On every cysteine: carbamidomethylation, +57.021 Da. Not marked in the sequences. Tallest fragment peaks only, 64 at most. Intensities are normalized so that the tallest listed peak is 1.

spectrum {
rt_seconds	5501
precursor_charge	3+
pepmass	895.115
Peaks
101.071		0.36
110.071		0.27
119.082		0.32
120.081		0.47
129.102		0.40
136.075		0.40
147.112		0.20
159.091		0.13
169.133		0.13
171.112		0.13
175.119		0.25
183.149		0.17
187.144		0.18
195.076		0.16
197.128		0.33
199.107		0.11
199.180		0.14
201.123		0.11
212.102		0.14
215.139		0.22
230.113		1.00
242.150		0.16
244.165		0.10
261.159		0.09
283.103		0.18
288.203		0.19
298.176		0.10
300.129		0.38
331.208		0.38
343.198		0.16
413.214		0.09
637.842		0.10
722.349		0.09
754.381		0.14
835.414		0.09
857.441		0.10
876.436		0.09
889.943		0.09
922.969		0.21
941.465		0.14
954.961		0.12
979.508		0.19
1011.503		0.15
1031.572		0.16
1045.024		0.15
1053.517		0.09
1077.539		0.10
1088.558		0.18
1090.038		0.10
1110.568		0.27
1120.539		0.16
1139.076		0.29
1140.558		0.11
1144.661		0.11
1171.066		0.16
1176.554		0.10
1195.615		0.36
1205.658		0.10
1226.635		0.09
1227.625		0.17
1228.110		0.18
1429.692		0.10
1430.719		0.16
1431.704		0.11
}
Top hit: TQLTSMLM[Oxidation]MNLESRPVIFEDVGR, about even; alternatively TQLTSMLMM[Oxidation]NLESRPVIFEDVGR, about even
The fragments leave the site open.
Source protein: Mitochondrial-processing peptidase subunit alpha (PMPCA, Q10713)
Position in protein: 429-451
Organism: Homo sapiens
Measured neutral mass: 2682.323 Da
Annotated peaks (top candidate): 101.071 = Q immonium | 120.081 = F immonium | 175.119 = y(1) | 212.102 = b(2)-H2O | 230.113 = b(2) | 331.208 = y(3) | 343.198 = b(3) | 637.842 = y(11)++ | 722.349 = y(6) | 835.414 = y(7) | 922.969 = y(16)-CH4SO++ | 954.961 = y(16)++ | 979.508 = y(17)-CH4SO++ | 1011.503 = y(17)++ | 1031.572 = y(9) | 1110.568 = b(19)-H2O++ | 1120.539 = y(19)++ | 1139.076 = y(20)-CH4SO++ | 1171.066 = y(20)++ | 1195.615 = y(21)-CH4SO++ | 1227.625 = y(21)++

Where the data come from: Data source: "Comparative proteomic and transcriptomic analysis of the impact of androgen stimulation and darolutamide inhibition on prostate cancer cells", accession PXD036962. The sample analysed here came from Homo sapiens. The sample: strain: VCaP; material: prostate cancer cell line. Digested with trypsin. MS/MS on Q Exactive Plus, fragmentation by HCD.